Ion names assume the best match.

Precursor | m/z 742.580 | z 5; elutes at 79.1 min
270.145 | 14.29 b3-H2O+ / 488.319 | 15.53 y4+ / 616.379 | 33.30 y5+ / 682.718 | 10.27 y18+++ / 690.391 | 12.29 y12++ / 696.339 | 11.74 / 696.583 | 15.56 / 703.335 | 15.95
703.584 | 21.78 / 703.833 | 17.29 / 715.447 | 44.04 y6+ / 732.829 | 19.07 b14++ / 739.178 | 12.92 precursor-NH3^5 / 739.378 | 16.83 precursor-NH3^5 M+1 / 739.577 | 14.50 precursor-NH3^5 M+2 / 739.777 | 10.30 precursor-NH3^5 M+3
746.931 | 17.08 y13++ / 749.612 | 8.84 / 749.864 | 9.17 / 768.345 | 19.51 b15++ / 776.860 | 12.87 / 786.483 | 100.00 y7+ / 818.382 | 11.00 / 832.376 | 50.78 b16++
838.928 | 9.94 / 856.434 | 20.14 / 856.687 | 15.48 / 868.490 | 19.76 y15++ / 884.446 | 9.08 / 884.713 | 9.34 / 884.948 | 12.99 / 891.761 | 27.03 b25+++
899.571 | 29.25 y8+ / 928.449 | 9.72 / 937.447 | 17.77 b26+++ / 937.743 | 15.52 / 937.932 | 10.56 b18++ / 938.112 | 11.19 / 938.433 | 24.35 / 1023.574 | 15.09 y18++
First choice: SSLATMAHAQSLVEAQPNVDKLVEDHLAVQSLIR with a calcium ion in place of two protons (+37.947 Da); the site is not settled (prob. 40%); or another sequence or form (prob. 60%)
Neutral mass: 3707.864 Da

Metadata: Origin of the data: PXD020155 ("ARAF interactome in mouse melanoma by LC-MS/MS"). Taxon: Mus musculus. Enzyme used for proteolysis: trypsin. MS2 spectra: HCD, acquired on Q Exactive HF-X.